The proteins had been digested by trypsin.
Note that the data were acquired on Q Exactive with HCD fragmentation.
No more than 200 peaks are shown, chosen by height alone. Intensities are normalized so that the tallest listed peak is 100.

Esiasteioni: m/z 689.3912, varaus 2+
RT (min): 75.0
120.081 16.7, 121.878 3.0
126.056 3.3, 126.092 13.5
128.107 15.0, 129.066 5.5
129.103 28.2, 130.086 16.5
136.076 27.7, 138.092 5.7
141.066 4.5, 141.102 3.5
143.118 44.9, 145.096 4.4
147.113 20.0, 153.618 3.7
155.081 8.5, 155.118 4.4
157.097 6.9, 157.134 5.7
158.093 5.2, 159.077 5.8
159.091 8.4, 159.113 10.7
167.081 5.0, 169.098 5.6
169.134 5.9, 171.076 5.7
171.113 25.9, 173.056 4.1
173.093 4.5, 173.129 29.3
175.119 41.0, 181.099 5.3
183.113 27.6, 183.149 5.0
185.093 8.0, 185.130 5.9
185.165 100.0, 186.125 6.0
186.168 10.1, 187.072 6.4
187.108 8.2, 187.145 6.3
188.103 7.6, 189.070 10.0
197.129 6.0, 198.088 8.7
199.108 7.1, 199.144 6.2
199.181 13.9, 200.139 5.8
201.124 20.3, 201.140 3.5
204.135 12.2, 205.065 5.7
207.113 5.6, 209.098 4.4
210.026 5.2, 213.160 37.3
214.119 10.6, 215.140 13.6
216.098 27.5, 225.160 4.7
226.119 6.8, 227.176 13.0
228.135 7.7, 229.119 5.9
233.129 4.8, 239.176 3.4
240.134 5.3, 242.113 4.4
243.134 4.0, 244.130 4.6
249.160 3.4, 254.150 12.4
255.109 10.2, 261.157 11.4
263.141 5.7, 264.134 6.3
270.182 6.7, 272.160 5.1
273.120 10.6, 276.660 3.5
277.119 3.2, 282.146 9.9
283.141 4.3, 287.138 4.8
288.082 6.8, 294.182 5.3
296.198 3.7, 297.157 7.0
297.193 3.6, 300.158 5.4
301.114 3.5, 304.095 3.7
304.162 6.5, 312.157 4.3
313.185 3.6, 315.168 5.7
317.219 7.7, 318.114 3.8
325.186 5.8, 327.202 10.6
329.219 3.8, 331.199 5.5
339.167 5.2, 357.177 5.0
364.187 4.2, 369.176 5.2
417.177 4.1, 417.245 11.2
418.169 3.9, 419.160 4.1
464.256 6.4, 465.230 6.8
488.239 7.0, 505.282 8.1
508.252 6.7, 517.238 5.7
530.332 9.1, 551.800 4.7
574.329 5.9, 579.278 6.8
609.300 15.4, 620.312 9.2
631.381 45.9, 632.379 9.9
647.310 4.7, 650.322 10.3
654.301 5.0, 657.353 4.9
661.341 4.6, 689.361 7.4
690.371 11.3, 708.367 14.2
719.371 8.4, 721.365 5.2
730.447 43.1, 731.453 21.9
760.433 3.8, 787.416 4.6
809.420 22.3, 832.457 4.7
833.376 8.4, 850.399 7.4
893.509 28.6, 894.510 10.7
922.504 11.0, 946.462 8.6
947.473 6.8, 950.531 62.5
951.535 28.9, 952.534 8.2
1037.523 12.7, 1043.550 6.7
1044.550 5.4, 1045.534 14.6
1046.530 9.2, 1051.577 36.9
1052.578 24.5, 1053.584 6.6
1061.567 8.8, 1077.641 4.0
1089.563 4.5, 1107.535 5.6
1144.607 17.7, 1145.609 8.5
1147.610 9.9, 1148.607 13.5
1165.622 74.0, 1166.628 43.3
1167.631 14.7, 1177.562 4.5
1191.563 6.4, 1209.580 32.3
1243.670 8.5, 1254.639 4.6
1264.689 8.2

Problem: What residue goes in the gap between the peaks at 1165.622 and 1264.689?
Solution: Measured gap 99.067 versus residue mass 99.068: a match to valine (V).

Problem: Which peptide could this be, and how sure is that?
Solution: IVNTGYVTIIER
Conf.: 99%
Next best: none close

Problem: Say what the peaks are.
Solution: [(136.076, "Imm-Y"), (158.093, "y1-NH3"), (175.119, "y1"), (185.165, "a2"), (186.168, "a2 isotope"), (213.160, "b2"), (255.109, "NTG-H2O internal"), (273.120, "NTG internal"), (287.138, "y2-NH3"), (297.157, "VNT-H2O internal"), (304.162, "y2"), (315.168, "VNT internal"), (327.202, "b3"), (364.187, "YVT internal"), (417.245, "y3"), (530.332, "y4"), (631.381, "y5"), (632.379, "y5 isotope"), (730.447, "y6"), (731.453, "y6 isotope"), (893.509, "y7"), (894.510, "y7 isotope"), (950.531, "y8"), (951.535, "y8 isotope"), (952.534, "y8 2nd isotope"), (1051.577, "y9"), (1052.578, "y9 isotope"), (1053.584, "y9 2nd isotope"), (1147.610, "y10-H2O"), (1148.607, "y10-H2O isotope"), (1165.622, "y10"), (1166.628, "y10 isotope"), (1167.631, "y10 2nd isotope"), (1264.689, "y11")]

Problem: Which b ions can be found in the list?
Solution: b2 and b3.